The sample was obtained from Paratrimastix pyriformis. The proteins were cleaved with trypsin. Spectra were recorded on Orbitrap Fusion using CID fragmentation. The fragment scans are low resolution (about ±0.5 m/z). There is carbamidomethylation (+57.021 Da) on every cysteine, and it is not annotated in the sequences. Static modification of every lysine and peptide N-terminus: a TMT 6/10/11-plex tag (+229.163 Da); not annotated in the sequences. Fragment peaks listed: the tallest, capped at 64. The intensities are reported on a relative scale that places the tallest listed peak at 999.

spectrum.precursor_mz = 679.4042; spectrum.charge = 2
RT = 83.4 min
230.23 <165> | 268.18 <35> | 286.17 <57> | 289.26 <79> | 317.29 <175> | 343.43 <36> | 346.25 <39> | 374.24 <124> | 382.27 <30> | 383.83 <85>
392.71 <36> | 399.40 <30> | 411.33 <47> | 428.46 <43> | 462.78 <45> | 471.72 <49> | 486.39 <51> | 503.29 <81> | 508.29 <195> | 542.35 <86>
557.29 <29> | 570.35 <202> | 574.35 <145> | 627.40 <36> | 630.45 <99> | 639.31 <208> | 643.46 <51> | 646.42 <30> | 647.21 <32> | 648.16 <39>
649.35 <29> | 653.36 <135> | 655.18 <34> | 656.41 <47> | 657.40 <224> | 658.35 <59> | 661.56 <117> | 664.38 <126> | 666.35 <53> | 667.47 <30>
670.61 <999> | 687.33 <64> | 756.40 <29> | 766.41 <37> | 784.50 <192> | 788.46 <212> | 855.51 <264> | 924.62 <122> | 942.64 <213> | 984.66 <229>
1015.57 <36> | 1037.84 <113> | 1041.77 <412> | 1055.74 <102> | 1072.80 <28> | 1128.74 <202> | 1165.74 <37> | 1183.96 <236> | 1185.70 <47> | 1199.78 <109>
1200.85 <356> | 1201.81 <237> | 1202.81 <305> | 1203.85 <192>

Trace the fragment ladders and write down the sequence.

Neutral mass 1356.794 Da (precursor m/z 679.4042, 2+).

y series | from C-terminus | start H2O + H+ (19.018):
y? 503.29: +484.27 = residues left unassigned
y? 574.35: +71.06 = A
y? 687.33: +112.98 = L/I
y? 788.46: +101.13 = T
y? 984.66: +196.20 = perhaps P + V (order unknown)
y? 1041.77: +57.11 = G
Remaining mass between the last y ion and MH+: 316.03 = S with the terminal +229.16

b-ion series, N-terminus onward, starting at 1.007 (a proton):
b1 317.29: +316.28 = S with the terminal +229.16
b2 374.24: +56.95 = G
b4 570.35: +196.11 = perhaps P + V (order unknown)
b6 784.50: +214.15 = perhaps D + V, or L/I + T (order unknown)
b7 855.51: +71.01 = A
b8 942.64: +87.13 = S
b9 1055.74: +113.10 = L/I
Subtract the last b ion from the whole peptide (MH+, less water): 284.05 = perhaps F + H, or H + M(+15.99), or Q + R (order unknown)

These singly charged ions give only part of the sequence: SG{196.11}TLASL{284.05}. Each L may be isoleucine.

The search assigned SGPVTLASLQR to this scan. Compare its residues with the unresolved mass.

- PV: calculated 196.121, observed 196.11
- QR: calculated 284.160, observed 284.05
The peptide's calculated mass is 1356.793 Da.

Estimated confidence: very high
Fragment matches: y2-17 = 286.17; a1 = 289.26; b1 = 317.29; a2 = 346.25; b2 = 374.24; y4 = 503.29; a4 = 542.35; y5-17 = 557.29; b4 = 570.35; y5 = 574.35; a5 = 643.46; b5-18 = 653.36; precursor-18^2+ = 670.61; y6 = 687.33; b6-18 = 766.41; b6 = 784.50; y7 = 788.46; b7 = 855.51; b8-18 = 924.62; b8 = 942.64; y9 = 984.66; y10 = 1041.77; b9 = 1055.74; b10-18 = 1165.74